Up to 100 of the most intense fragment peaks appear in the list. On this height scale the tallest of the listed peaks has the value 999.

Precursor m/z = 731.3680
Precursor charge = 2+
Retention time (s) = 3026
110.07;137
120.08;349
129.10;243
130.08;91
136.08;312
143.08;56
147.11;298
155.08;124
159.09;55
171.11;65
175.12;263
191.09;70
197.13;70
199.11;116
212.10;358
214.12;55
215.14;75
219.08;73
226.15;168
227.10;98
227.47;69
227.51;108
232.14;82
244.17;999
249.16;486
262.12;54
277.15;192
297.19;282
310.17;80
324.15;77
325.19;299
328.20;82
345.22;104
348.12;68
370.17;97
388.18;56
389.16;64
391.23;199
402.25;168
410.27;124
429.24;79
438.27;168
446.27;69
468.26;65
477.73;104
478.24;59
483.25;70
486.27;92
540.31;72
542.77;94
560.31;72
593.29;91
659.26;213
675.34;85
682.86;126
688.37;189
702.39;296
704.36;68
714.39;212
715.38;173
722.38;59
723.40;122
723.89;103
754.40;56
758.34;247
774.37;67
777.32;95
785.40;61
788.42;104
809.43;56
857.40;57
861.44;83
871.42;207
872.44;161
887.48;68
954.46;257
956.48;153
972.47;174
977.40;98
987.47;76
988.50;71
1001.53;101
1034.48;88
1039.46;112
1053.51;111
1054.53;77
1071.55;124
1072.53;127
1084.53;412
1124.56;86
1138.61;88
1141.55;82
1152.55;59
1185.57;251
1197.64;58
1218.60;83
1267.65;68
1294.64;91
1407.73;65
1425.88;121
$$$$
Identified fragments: 175.12 [y1+], 560.31 [y5+], 675.34 [y6+], 788.42 [y7+], 887.48 [y8+], 1001.53 [y9+], 219.08 [b2+], 348.12 [b3+], 1084.53 [b10-H2O+], 191.09 [a2+]
Plausible peptides:
  SMELNVLDSLNAR - fairly high
PTMs: none; Formula: C60H104N18O22S; Cleavages seen: 8 of 12; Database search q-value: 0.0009; Measured neutral mass: 1460.721 Da; Order not fixed by the main ion series: S1-M2, S9-A12

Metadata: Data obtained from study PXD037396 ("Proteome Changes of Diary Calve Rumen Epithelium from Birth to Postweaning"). This one is from Bos taurus. Experimental condition: strain: Holstein; material: rumen epithelium. Cleavage enzyme: trypsin. Precursors were fragmented using HCD; instrument: Q Exactive HF.